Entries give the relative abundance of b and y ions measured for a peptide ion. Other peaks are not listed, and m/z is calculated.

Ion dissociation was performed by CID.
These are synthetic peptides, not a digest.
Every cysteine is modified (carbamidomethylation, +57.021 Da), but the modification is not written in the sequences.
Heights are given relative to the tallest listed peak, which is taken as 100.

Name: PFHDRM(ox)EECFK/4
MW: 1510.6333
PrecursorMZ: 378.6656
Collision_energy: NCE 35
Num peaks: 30
147.113 6 y1+
191.597 16 b3++
218.443 3 b5+++
227.610 3 y3++
245.128 2 b2+
249.111 9 b4++
267.455 4 b6+++
292.131 1 y4++
294.181 15 y2+
310.469 24 b7+++
327.161 5 b5++
353.484 100 b8+++
382.187 1 b3+
406.827 11 b9+++
423.178 4 y9+++
430.170 3 y6++
454.212 44 y3+
455.850 21 b10+++
465.200 15 b7++
472.201 64 y10+++
508.220 7 y7++
529.722 21 b8++
565.734 26 y8++
583.254 3 y4+
609.737 26 b9++
653.315 1 b5+
712.297 1 y5+
859.332 1 y6+
929.393 1 b7+
1058.436 1 b8+

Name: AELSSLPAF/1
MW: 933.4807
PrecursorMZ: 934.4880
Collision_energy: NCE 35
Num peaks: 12
314.171 5 b3+
334.176 13 y3+
401.203 3 b4+
447.260 5 y4+
488.235 6 b5+
534.292 2 y5+
601.319 100 b6+
621.324 2 y6+
698.372 3 b7+
734.408 5 y7+
769.409 10 b8+
863.451 1 y8+

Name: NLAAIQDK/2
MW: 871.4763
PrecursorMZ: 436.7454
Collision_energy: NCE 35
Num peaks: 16
147.113 1 y1+
228.134 35 b2+
252.145 1 y4++
262.140 2 y2+
299.171 17 b3+
323.182 1 y6++
370.208 9 b4+
379.724 2 y7++
390.198 4 y3+
483.293 3 b5+
503.282 13 y4+
574.320 31 y5+
611.351 1 b6+
645.357 100 y6+
726.378 1 b7+
758.441 1 y7+

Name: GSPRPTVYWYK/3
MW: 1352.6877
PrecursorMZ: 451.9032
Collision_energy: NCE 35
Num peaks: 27
145.061 4 b2+
147.113 1 y1+
155.592 1 y2++
199.611 1 b4++
242.114 1 b3+
248.137 1 b5++
248.631 1 y3++
298.661 1 b6++
310.176 1 y2+
330.163 2 y4++
348.195 2 b7++
379.697 1 y5++
398.215 1 b4+
429.727 1 b8++
430.221 1 y6++
478.747 1 y7++
496.255 1 y3+
522.767 1 b9++
556.798 1 y8++
596.315 1 b6+
605.324 100 y9++
659.319 3 y4+
695.383 1 b7+
758.387 1 y5+
858.447 1 b8+
859.435 1 y6+
956.488 1 y7+

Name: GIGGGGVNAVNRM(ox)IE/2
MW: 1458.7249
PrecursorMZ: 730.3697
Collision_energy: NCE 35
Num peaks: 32
228.134 1 b3+
261.145 3 y2+
285.156 1 b4+
342.177 1 b5+
399.199 2 b6+
408.180 3 y3+
498.267 6 b7+
526.783 2 b12++
531.274 3 y9++
559.785 2 y10++
564.281 15 y4+
588.296 3 y11++
600.301 35 b13++
612.310 5 b8+
616.806 9 y12++
645.317 44 y13++
656.843 100 b14++
678.324 41 y5+
683.347 6 b9+
777.392 23 y6+
782.416 11 b10+
848.429 17 y7+
896.458 6 b11+
962.472 44 y8+
1052.560 9 b12+
1061.541 5 y9+
1118.562 6 y10+
1175.584 4 y11+
1199.595 6 b13+
1232.605 1 y12+
1289.627 4 y13+
1312.679 1 b14+

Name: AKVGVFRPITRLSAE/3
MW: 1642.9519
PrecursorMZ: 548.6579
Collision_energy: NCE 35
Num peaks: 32
200.139 100 b2+
219.098 1 y2+
228.152 3 b5++
288.161 1 y5++
299.208 83 b3+
306.130 1 y3+
338.685 1 y6++
356.229 9 b4+
379.737 18 b7++
395.227 1 y7++
419.214 1 y4+
428.264 3 b8++
443.753 8 y8++
455.298 22 b5+
484.806 5 b9++
521.804 9 y9++
535.329 1 b10++
575.315 1 y5+
595.338 76 y10++
602.366 4 b6+
644.872 56 y11++
669.922 2 b12++
676.362 7 y6+
748.957 17 b14++
758.467 4 b7+
786.965 15 y14++
789.446 2 y7+
855.520 1 b8+
886.499 42 y8+
968.604 1 b9+
1042.600 1 y9+
1345.759 1 y12+

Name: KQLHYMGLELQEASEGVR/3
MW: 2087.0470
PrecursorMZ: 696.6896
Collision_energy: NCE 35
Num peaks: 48
254.156 1 b4++
257.161 1 b2+
274.145 2 y5++
274.187 2 y2+
331.209 16 y3+
335.687 1 b5++
370.245 3 b3+
374.185 1 y7++
401.207 5 b6++
429.718 13 b7++
438.215 6 y8++
460.251 15 y4+
486.260 23 b8++
494.757 10 y9++
507.304 10 b4+
547.283 44 y5+
550.781 51 b9++
559.278 2 y10++
607.324 56 b10++
615.820 7 y11++
618.321 56 y6+
644.331 3 y12++
670.367 11 b5+
671.353 100 b11++
709.851 3 y13++
735.874 80 b12++
747.363 66 y7+
771.393 59 b13++
791.383 10 y14++
801.408 7 b6+
814.909 22 b14++
858.429 12 b7+
875.422 43 y8+
879.430 28 b15++
907.941 11 b16++
916.454 4 y16++
957.475 34 b17++
971.513 14 b8+
980.483 6 y17++
988.506 14 y9+
1100.556 17 b9+
1117.548 6 y10+
1213.640 10 b10+
1230.632 1 y11+
1287.654 1 y12+
1341.698 1 b11+
1418.694 1 y13+
1581.758 1 y14+

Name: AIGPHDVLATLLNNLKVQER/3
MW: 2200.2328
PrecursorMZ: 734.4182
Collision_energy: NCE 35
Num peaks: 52
242.150 1 b3+
266.148 1 y4++
296.148 2 b6++
304.162 8 y2+
330.195 4 y5++
339.203 6 b4+
402.224 1 b8++
432.220 26 y3+
437.743 3 b9++
443.759 8 y7++
476.262 6 b5+
488.267 14 b10++
500.780 15 y8++
531.289 53 y4+
544.809 7 b11++
557.322 24 y9++
591.289 15 b6+
601.351 10 b12++
613.864 12 y10++
658.372 15 b13++
659.383 61 y5+
664.388 22 y11++
690.357 27 b7+
699.907 28 y12++
715.394 34 b14++
756.449 38 y13++
772.468 45 y6+
803.441 12 b8+
805.983 32 y14++
863.497 76 y15++
874.478 17 b9+
885.517 17 b17++
886.510 31 y7+
932.026 17 y16++
949.547 11 b18++
975.526 30 b10+
980.552 37 y17++
1000.553 71 y8+
1009.063 100 y18++
1014.068 8 b19++
1065.605 2 y19++
1088.610 16 b11+
1113.637 18 y9+
1201.694 14 b12+
1226.722 4 y10+
1315.737 3 b13+
1327.769 4 y11+
1398.806 2 y12+
1429.780 2 b14+
1511.890 2 y13+
1542.864 2 b15+
1610.959 1 y14+

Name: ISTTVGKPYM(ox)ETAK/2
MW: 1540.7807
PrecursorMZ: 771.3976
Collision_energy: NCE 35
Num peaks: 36
218.150 1 y2+
302.171 1 b3+
319.198 6 y3+
344.205 1 b7++
403.219 2 b4+
428.199 2 y7++
448.240 9 y4+
474.263 6 b9++
492.247 2 y8++
502.287 9 b5+
520.758 3 y9++
547.781 1 b10++
559.309 3 b6+
570.292 6 y10++
595.276 3 y5+
612.302 2 b11++
620.816 15 y11++
662.826 8 b12++
671.340 28 y12++
687.404 10 b7+
698.345 2 b13++
714.856 13 y13++
758.339 3 y6+
784.456 1 b8+
855.392 100 y7+
947.520 2 b9+
983.487 15 y8+
1040.508 86 y9+
1094.555 2 b10+
1139.577 15 y10+
1223.598 6 b11+
1240.624 4 y11+
1324.645 4 b12+
1341.672 1 y12+
1395.682 8 b13+
1428.704 1 y13+